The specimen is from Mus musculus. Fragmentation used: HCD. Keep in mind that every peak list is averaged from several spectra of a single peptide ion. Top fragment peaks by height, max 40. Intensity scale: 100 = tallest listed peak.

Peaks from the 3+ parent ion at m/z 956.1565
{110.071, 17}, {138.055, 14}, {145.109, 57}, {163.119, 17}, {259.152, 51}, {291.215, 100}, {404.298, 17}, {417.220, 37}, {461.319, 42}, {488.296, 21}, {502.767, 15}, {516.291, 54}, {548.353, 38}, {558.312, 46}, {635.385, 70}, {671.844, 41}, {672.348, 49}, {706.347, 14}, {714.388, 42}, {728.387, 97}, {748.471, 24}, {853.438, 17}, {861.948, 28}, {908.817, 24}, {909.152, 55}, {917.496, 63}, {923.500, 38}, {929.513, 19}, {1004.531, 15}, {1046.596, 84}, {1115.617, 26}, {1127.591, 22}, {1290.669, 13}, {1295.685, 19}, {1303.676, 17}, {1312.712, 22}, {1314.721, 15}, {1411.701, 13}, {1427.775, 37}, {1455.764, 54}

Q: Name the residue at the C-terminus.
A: Lysine, written K.

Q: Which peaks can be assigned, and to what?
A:
  291.215 y(1) +K[iTRAQ4plex]
  404.298 y(2) +L
  461.319 y(3) +G
  548.353 y(4) +S
  635.385 y(5) +S
  748.471 y(6) +L
  1046.596 y(9) +PSN
  1411.701 y(12) +PTS[Phospho]
  706.347 y(12)²⁺
  259.152 b(1) +[iTRAQ4plex]-N
  417.220 b(3) +TG
  516.291 b(4) +V
  1004.531 b(9)
  502.767 b(9)²⁺
  671.844 b(13)²⁺
  1455.764 b(14) +I
  728.387 b(14)²⁺
  1115.617 y(10)-H3PO4
  558.312 y(10)-H3PO4²⁺
  672.348 b(6)-H2O
  861.948 b(17)-H3PO4²⁺
  488.296 a(4)
  1427.775 a(14)
  923.500 precursor-H3PO4³⁺
  145.109 cleaved tag

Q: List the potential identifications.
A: [iTRAQ4plex]-NTGVSSASRPSPGIPTS[Phospho]PSNLSSGLK[iTRAQ4plex] [0.98]

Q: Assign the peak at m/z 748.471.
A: At m/z 748.471 the ion is y(6), which denotes the last 6 residues (LSSGLK), charge 1+.

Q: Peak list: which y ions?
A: y1, y2, y3, y4, y5, y6, y9 and y12.

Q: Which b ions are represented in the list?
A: b1, b3, b4, b9, b13 and b14.